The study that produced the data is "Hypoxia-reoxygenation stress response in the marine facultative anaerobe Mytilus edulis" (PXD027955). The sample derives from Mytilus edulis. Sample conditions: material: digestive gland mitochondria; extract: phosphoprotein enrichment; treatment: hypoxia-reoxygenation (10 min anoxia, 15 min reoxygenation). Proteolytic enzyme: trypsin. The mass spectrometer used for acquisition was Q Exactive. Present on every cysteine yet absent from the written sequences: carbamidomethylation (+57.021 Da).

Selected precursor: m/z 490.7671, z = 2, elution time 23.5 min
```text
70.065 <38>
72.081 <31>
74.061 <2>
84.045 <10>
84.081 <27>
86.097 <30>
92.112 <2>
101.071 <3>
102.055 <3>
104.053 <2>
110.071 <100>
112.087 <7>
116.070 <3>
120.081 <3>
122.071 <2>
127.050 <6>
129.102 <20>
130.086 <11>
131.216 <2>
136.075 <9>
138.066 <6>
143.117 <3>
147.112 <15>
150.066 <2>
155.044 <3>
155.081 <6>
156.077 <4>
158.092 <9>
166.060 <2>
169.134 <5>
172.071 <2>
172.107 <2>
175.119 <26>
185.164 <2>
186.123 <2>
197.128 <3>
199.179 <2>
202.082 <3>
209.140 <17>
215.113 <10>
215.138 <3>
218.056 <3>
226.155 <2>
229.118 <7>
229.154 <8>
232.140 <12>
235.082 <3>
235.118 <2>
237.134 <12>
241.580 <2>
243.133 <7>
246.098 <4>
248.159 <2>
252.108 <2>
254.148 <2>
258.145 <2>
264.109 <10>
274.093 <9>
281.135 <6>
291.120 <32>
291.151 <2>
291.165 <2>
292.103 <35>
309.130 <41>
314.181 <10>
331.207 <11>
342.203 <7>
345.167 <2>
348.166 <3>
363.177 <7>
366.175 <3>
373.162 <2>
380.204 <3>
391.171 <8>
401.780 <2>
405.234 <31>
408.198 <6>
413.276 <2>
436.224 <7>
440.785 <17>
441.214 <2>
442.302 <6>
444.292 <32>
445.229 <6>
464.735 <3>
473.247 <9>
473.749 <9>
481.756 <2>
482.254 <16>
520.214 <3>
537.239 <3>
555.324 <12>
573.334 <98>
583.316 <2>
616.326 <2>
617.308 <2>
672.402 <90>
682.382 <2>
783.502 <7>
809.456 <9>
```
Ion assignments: 175.119 [y1 +R] | 232.140 [y2 +G] | 331.207 [y3 +V] | 444.292 [y4 +L] | 573.334 [y5 +E] | 672.402 [y6 +V] | 809.456 [y7 +H] | 405.234 [y7²⁺] | 172.071 [b2 +GN] | 309.130 [b3 +H] | 408.198 [b4 +V] | 537.239 [b5 +E] | 158.092 [y1-NH3] | 215.113 [y2-NH3] | 314.181 [y3-NH3] | 555.324 [y5-H2O] | 155.044 [b2-NH3] | 291.120 [b3-H2O] | 292.103 [b3-NH3] | 391.171 [b4-NH3] | 520.214 [b5-NH3] | 281.135 [a3] | 380.204 [a4] | 481.756 [precursor-H2O²⁺] | 482.254 [precursor-NH3²⁺] | 209.140 [HV-CO internal] | 215.138 [EL-CO internal] | 229.118 [VE internal] | 237.134 [HV internal] | 243.133 [EL internal] | 252.108 [NH internal] | 342.203 [VEL internal] | 348.166 [HVE-H2O internal] | 366.175 [HVE internal] | 72.081 [immonium V] | 84.045 [immonium E-H2O] | 86.097 [immonium L/I] | 102.055 [immonium E] | 110.071 [immonium H] | 112.087 [immonium R-NH3]
Best hit: GNHVELVGR, very high, 99%
Molecular formula: C41H69N15O13; Monoisotopic mass: 979.5199 Da; Mass error: -0.3 ppm; Matched intensity: 70%; Species: Mytilus edulis; Neutral mass: 979.520 Da